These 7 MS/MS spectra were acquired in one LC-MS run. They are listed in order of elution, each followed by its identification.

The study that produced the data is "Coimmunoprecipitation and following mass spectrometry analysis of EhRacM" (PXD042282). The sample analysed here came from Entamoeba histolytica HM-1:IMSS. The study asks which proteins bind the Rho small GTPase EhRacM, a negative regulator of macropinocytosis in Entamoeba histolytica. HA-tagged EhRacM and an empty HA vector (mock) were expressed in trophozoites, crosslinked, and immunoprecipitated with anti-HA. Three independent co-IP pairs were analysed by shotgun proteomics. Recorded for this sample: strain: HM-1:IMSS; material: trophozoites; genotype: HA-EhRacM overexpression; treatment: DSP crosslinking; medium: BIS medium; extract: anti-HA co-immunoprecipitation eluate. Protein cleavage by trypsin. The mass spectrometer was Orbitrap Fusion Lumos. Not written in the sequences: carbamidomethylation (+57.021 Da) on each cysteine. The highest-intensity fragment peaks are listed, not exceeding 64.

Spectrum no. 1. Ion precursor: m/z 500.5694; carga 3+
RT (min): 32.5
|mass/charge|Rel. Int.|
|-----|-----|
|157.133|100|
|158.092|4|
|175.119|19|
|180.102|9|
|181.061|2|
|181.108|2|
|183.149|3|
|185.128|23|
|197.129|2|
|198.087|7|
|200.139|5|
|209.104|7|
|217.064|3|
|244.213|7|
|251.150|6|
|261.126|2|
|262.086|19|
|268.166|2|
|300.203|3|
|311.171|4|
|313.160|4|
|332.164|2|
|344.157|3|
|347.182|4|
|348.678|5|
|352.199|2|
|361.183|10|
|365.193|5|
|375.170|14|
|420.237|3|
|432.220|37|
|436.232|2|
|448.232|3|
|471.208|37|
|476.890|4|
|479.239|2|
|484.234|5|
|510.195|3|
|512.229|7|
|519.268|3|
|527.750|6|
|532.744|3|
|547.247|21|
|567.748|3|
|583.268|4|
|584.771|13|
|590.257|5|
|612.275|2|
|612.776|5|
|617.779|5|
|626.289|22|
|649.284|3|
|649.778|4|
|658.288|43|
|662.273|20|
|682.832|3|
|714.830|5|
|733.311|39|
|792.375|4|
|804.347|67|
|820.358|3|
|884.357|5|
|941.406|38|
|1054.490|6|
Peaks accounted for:
| m/z | ion |
|---|---|
| 175.119 | y1 +R |
| 361.183 | y3 +GE |
| 432.220 | y4 +A |
| 547.247 | y5 +D |
| 662.273 | y6 +D |
| 733.311 | y7 +A |
| 804.347 | y8 +A |
| 941.406 | y9 +H |
| 471.208 | y9++ |
| 1054.490 | y10 +L |
| 527.750 | y10++ |
| 584.771 | y11++ +N |
| 658.288 | y12++ +M(+15.99) |
| 714.830 | y13++ +L |
| 476.890 | y13+++ |
| 185.128 | b2 +AL |
| 332.164 | b3 +M(+15.99) |
| 348.678 | b6++ +NLH |
| 158.092 | y1-NH3 |
| 344.157 | y3-NH3 |
| 626.289 | y12-CH4SO++ |
| 649.284 | y12-H2O++ |
| 649.778 | y12-NH3++ |
| 682.832 | y13-CH4SO++ |
| 268.166 | b3-CH4SO |
| 590.257 | b12-NH3++ |
| 157.133 | a2 |
| 479.239 | prec-CH4SO+++ |
| 181.108 | internal HA-CO |
| 209.104 | internal HA |
| 251.150 | internal LH |
| 261.126 | internal LM(+15.99) |
| 262.086 | internal M(+15.99)N |
| 365.193 | internal NLH |
| 375.170 | internal LM(+15.99)N |
| 436.232 | internal NLHA |
| 512.229 | internal M(+15.99)NLH |
Peptide candidates: {"ALM(+15.99)NLHAADDAGER": 0.99}
Mods: oxidation on M3 | Precursor error: +2.0 ppm | Intensity explained: 85% | Backbone bonds with an ion: 12 of 13 | Protein: V-type proton ATPase subunit (EHI_106350, C4M399) | Precursor neutral mass: 1498.686 Da

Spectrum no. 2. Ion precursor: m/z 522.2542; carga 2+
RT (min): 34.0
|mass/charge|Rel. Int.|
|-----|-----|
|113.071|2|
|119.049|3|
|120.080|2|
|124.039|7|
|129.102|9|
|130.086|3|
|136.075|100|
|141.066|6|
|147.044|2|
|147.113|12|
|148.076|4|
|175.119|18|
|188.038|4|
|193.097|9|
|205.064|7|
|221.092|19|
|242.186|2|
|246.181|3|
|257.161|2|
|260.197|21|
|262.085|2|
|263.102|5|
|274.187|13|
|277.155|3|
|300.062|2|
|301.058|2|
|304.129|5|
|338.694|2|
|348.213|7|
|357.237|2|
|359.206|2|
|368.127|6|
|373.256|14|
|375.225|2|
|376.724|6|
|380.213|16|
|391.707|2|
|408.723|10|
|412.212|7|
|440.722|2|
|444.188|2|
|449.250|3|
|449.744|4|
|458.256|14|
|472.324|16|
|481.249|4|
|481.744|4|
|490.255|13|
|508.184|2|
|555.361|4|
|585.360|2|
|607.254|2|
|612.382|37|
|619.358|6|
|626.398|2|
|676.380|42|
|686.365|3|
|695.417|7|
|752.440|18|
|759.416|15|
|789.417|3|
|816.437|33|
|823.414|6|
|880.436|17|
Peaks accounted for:
| m/z | ion |
|---|---|
| 175.119 | y1 +R |
| 274.187 | y2 +V |
| 373.256 | y3 +V |
| 472.324 | y4 +V |
| 619.358 | y5 +M(+15.99) |
| 676.380 | y6 +G |
| 338.694 | y6++ |
| 823.414 | y7 +M(+15.99) |
| 412.212 | y7++ |
| 880.436 | y8 +G |
| 440.722 | y8++ |
| 221.092 | b2 +YG |
| 368.127 | b3 +M(+15.99) |
| 257.161 | y2-NH3 |
| 555.361 | y5-CH4SO |
| 612.382 | y6-CH4SO |
| 759.416 | y7-CH4SO |
| 380.213 | y7-CH4SO++ |
| 816.437 | y8-CH4SO |
| 408.723 | y8-CH4SO++ |
| 304.129 | b3-CH4SO |
| 508.184 | b5-CH4SO |
| 607.254 | b6-CH4SO |
| 193.097 | a2 |
| 490.255 | prec-CH4SO++ |
| 205.064 | internal GM(+15.99) |
| 262.085 | internal GM(+15.99)G |
| 136.075 | imm. Y |
Peptide candidates: {"YGM(+15.99)GM(+15.99)VVVR": 0.99}
Mods: oxidation on M3 and oxidation on M5 | Precursor error: -0.1 ppm | Intensity explained: 70% | Backbone bonds with an ion: 8 of 8 | Protein: Malate dehydrogenase, putative (EHI_165350, C4M213) | Precursor neutral mass: 1042.494 Da

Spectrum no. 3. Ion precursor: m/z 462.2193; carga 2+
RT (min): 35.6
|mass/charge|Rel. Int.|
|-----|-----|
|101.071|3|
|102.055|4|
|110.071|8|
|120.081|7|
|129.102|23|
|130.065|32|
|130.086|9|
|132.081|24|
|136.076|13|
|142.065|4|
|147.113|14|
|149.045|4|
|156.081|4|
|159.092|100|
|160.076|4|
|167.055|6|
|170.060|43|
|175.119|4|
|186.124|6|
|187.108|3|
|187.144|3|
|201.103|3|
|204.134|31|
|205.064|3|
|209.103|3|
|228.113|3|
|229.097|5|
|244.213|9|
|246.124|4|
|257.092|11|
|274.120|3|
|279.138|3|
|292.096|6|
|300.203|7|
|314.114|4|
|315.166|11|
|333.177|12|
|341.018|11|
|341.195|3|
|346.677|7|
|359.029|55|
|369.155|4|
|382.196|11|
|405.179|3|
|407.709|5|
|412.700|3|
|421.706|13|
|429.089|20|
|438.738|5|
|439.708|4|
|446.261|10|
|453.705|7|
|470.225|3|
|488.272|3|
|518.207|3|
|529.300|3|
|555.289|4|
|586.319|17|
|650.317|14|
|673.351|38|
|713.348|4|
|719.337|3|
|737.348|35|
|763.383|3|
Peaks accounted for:
| m/z | ion |
|---|---|
| 147.113 | y1 +K |
| 204.134 | y2 +G |
| 333.177 | y3 +E |
| 446.261 | y4 +L |
| 650.317 | y6 +GM(+15.99) |
| 737.348 | y7 +S |
| 274.120 | b2 +WS |
| 129.102 | y1-H2O |
| 130.086 | y1-NH3 |
| 186.124 | y2-H2O |
| 187.108 | y2-NH3 |
| 315.166 | y3-H2O |
| 529.300 | y5-CH4SO |
| 586.319 | y6-CH4SO |
| 673.351 | y7-CH4SO |
| 719.337 | y7-H2O |
| 246.124 | a2 |
| 453.705 | prec-NH3++ |
| 292.096 | internal SGM(+15.99) |
| 405.179 | internal SGM(+15.99)L |
| 102.055 | imm. E |
| 159.092 | imm. W |
Peptide candidates: {"WSGM(+15.99)LEGK": 0.99}
Mods: oxidation on M4 | Precursor error: +2.4 ppm | Intensity explained: 49% | Backbone bonds with an ion: 6 of 7 | Protein: Cortexillin II, putative (EHI_103430, C4LVI7) | Precursor neutral mass: 922.424 Da

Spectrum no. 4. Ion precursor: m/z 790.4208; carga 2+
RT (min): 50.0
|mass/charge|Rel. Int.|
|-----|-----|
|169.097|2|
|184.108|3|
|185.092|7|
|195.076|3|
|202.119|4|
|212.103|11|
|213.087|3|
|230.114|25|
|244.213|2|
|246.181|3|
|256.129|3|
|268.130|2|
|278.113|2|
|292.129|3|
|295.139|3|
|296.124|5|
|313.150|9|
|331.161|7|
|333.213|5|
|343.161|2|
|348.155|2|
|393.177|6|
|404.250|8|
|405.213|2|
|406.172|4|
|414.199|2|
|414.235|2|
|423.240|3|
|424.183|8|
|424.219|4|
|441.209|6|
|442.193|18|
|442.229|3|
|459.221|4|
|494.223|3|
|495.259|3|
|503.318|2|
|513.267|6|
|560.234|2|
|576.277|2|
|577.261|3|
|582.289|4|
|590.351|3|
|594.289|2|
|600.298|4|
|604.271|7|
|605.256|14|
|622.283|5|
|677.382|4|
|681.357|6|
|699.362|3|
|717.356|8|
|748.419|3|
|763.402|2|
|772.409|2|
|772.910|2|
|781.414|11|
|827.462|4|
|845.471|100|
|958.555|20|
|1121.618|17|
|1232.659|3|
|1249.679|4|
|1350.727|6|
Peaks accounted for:
| m/z | ion |
|---|---|
| 246.181 | y2 +VK |
| 333.213 | y3 +S |
| 404.250 | y4 +A |
| 503.318 | y5 +V |
| 590.351 | y6 +S |
| 677.382 | y7 +S |
| 748.419 | y8 +A |
| 845.471 | y9 +P |
| 423.240 | y9++ |
| 958.555 | y10 +I |
| 1121.618 | y11 +Y |
| 1249.679 | y12 +Q |
| 1350.727 | y13 +T |
| 230.114 | b2 +QT |
| 331.161 | b3 +T |
| 459.221 | b4 +Q |
| 622.283 | b5 +Y |
| 827.462 | y9-H2O |
| 414.235 | y9-H2O++ |
| 1232.659 | y12-NH3 |
| 212.103 | b2-H2O |
| 213.087 | b2-NH3 |
| 313.150 | b3-H2O |
| 441.209 | b4-H2O |
| 442.193 | b4-NH3 |
| 604.271 | b5-H2O |
| 605.256 | b5-NH3 |
| 717.356 | b6-H2O |
| 202.119 | a2 |
| 594.289 | a5 |
| 781.414 | prec-H2O++ |
| 169.097 | internal PA |
| 256.129 | internal PAS |
| 292.129 | internal QY |
| 343.161 | internal PASS |
| 393.177 | internal TQY |
| 405.213 | internal QYI |
| 442.229 | internal PASSV |
| 494.223 | internal TTQY |
| 513.267 | internal PASSVA |
Peptide candidates: {"QTTQYIPASSVASVK": 0.99}
Mods: none | Precursor error: +1.1 ppm | Intensity explained: 82% | Backbone bonds with an ion: 12 of 14 | Protein: WD domain containing protein (EHI_103410, A0A8U0WQ03) | Precursor neutral mass: 1578.827 Da

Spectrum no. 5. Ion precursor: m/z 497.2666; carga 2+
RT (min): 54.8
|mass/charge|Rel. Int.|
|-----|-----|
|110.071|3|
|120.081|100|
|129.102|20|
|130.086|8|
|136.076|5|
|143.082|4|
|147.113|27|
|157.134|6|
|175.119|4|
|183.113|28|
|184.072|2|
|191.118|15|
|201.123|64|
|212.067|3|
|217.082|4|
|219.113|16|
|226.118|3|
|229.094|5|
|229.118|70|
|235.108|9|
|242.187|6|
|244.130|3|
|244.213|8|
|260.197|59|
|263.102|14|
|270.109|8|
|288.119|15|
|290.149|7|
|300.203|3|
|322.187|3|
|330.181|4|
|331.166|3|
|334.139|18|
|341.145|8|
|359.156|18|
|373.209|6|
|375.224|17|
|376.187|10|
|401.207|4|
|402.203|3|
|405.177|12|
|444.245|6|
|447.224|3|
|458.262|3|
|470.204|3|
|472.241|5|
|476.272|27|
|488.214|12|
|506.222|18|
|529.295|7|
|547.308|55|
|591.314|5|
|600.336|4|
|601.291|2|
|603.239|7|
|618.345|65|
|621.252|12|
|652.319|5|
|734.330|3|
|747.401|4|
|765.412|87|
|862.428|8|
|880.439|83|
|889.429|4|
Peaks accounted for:
| m/z | ion |
|---|---|
| 147.113 | y1 +K |
| 260.197 | y2 +I |
| 375.224 | y3 +D |
| 476.272 | y4 +T |
| 547.308 | y5 +A |
| 618.345 | y6 +A |
| 765.412 | y7 +F |
| 880.439 | y8 +D |
| 229.118 | b2 +ID |
| 376.187 | b3 +F |
| 447.224 | b4 +A |
| 734.330 | b7 +ATD |
| 129.102 | y1-H2O |
| 130.086 | y1-NH3 |
| 242.187 | y2-H2O |
| 458.262 | y4-H2O |
| 529.295 | y5-H2O |
| 600.336 | y6-H2O |
| 747.401 | y7-H2O |
| 862.428 | y8-H2O |
| 201.123 | a2 |
| 143.082 | internal AA |
| 191.118 | internal FA-CO |
| 217.082 | internal TD |
| 219.113 | internal FA |
| 226.118 | internal AAT-H2O |
| 235.108 | internal DF-CO |
| 244.130 | internal AAT |
| 263.102 | internal DF |
| 270.109 | internal ATD-H2O |
| 288.119 | internal ATD |
| 290.149 | internal FAA |
| 334.139 | internal DFA |
| 359.156 | internal AATD |
| 405.177 | internal DFAA |
| 120.081 | imm. F |
Peptide candidates: {"IDFAATDIK": 0.99}
Mods: none | Precursor error: +0.8 ppm | Intensity explained: 83% | Backbone bonds with an ion: 8 of 8 | Precursor neutral mass: 992.519 Da

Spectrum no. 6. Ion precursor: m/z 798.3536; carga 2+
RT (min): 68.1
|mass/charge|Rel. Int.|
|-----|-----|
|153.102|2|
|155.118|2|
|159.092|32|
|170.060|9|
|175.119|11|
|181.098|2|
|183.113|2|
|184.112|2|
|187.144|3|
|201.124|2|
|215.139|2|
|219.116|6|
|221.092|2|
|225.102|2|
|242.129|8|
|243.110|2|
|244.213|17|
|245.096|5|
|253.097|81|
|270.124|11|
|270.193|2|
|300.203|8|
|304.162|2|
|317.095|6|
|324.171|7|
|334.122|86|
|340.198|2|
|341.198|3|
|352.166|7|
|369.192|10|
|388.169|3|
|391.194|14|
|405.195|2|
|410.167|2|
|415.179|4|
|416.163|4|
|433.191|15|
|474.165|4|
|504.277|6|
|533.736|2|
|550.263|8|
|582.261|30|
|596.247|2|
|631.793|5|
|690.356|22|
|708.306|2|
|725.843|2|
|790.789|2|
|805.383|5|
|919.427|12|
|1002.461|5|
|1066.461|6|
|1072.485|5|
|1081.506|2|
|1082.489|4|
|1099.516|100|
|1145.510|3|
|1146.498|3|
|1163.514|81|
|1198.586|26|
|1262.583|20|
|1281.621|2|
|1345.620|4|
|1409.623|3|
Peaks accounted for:
| m/z | ion |
|---|---|
| 175.119 | y1 +R |
| 304.162 | y2 +E |
| 391.194 | y3 +S |
| 504.277 | y4 +I |
| 690.356 | y5 +W |
| 805.383 | y6 +D |
| 919.427 | y7 +N |
| 1066.461 | y8 +M(+15.99) |
| 533.736 | y8++ |
| 1163.514 | y9 +P |
| 582.261 | y9++ |
| 1262.583 | y10 +V |
| 631.793 | y10++ |
| 1409.623 | y11 +M(+15.99) |
| 334.122 | b2 +WM(+15.99) |
| 433.191 | b3 +V |
| 1002.461 | y8-CH4SO |
| 1099.516 | y9-CH4SO |
| 1145.510 | y9-H2O |
| 1146.498 | y9-NH3 |
| 550.263 | y9-CH4SO++ |
| 1198.586 | y10-CH4SO |
| 1345.620 | y11-CH4SO |
| 270.124 | b2-CH4SO |
| 369.192 | b3-CH4SO |
| 415.179 | b3-H2O |
| 405.195 | a3 |
| 183.113 | internal IS-H2O |
| 201.124 | internal IS |
| 245.096 | internal PM(+15.99) |
| 474.165 | internal PM(+15.99)ND |
| 159.092 | imm. W |
Peptide candidates: {"WM(+15.99)VPM(+15.99)NDWISER": 0.99}
Mods: oxidation on M2 and oxidation on M5 | Precursor error: +1.1 ppm | Intensity explained: 72% | Backbone bonds with an ion: 11 of 11 | Protein: Ras GTPase activating protein, putative (EHI_035800, C4LY07) | Precursor neutral mass: 1594.693 Da

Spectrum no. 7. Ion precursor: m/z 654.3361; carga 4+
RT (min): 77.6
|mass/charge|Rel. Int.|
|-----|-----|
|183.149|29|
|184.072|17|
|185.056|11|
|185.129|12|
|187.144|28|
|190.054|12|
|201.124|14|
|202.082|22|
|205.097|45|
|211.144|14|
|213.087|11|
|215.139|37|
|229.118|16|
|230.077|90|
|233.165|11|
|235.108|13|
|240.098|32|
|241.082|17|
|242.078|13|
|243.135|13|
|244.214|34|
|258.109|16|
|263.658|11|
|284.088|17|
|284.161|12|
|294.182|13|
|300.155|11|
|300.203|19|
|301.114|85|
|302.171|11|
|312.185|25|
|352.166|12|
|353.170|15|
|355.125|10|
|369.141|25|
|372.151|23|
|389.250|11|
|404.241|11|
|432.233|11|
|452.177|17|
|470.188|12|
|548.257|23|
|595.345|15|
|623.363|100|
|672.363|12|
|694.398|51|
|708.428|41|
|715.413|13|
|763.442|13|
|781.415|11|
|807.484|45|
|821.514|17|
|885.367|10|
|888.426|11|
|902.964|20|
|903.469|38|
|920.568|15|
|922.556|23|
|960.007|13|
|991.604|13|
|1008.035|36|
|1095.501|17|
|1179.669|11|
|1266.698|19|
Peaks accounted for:
| m/z | ion |
|---|---|
| 389.250 | y3 +LTR |
| 263.658 | y4++ +H |
| 623.363 | y5 +P |
| 312.185 | y5++ |
| 694.398 | y6 +A |
| 807.484 | y7 +L |
| 404.241 | y7++ |
| 920.568 | y8 +I |
| 991.604 | y9 +A |
| 1179.669 | y11 +GM |
| 1266.698 | y12 +S |
| 781.415 | y15++ +TGH |
| 902.964 | y17++ +GW |
| 1008.035 | y19++ +PL |
| 672.363 | y19+++ |
| 230.077 | b2 +ND |
| 301.114 | b3 +A |
| 372.151 | b4 +A |
| 284.088 | b3-NH3 |
| 355.125 | b4-NH3 |
| 202.082 | a2 |
| 183.149 | internal PL-CO |
| 185.129 | internal AL |
| 187.144 | internal LT-CO |
| 201.124 | internal LD-CO |
| 211.144 | internal PL |
| 213.087 | internal DP |
| 215.139 | internal LT |
| 229.118 | internal LD |
| 258.109 | internal DAA |
| 300.155 | internal ALD |
| 903.469 | y17++ iso1 |
Peptide candidates: {"NDAALDPLGWTGHSGMAILAPHLTR": 0.99}
Mods: none | Precursor error: +1.2 ppm | Intensity explained: 61% | Backbone bonds with an ion: 15 of 24 | Precursor neutral mass: 2613.315 Da